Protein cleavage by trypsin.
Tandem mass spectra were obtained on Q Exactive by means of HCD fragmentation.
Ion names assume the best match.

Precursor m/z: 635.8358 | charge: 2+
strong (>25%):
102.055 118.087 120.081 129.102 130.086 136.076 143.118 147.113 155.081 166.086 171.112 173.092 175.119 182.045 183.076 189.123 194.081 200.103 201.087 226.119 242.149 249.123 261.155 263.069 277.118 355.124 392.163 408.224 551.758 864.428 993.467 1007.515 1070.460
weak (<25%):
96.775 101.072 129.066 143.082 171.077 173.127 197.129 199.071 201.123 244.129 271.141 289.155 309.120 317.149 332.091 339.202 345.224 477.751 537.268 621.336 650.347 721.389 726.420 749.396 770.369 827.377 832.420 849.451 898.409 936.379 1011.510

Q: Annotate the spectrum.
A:
- Imm-Q, 101.072
- Imm-E, 102.055
- y1, 118.087
- a2, 143.118
- b2, 171.112
- y2, 189.123
- b3, 242.149
- y8, 726.420
- b8, 770.369
- b11, 1011.510

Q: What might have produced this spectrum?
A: GLAESSPQLAGAAV
Confidence: firm